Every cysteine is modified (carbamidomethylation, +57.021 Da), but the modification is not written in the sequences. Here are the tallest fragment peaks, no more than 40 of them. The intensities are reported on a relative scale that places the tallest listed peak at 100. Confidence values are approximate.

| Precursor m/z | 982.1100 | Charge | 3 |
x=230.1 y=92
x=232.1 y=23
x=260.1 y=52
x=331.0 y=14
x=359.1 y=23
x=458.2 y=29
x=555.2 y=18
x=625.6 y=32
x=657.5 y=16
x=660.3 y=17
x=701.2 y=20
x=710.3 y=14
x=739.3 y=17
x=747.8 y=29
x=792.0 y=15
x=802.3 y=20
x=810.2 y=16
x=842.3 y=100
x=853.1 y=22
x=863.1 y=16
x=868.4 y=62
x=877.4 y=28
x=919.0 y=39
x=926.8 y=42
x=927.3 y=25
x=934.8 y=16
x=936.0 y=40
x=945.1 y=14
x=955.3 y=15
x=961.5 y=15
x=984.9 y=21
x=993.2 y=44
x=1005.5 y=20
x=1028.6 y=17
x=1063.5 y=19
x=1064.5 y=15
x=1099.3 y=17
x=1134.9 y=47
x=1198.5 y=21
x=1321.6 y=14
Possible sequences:
1) CVVVVDDEHRENEGDVICAAQFATPN, 0.90
Calculated monoisotopic mass: 2943.3127 Da; Precursor error: -1.5 ppm; Explained intensity: 42%; From protein: Riboflavin biosynthesis protein RibBA (ribBA, Q10WC5); Measured neutral mass: 2943.308 Da; Termini: one end was not made by the enzyme; Stretches of unproven order: C1-V2, V5-D15, I17-C18, F22-A23, P25-N26
Peak assignments:
y(2)	230.1
y(3)	331.0
b(2)	260.1
b(3)	359.1
b(4)	458.2
b(15)^2	877.4
b(16)^2	926.8
b(18)^2	1063.5
b(19)^2	1099.3
b(20)^2	1134.9
b(21)^2	1198.5
y(6)-17	660.3
y(8)-17	802.3
y(9)-18	961.5
b(11)-17	1321.6
a(2)	232.1

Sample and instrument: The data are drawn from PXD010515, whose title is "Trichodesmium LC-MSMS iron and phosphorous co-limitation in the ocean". The sample was prepared from Trichodesmium erythraeum IMS101. Recorded for this sample: strain: IMS101. The sample was digested using trypsin. Mass spectrometer: Orbitrap Fusion. MS2 resolution: low (0.5 m/z tolerance).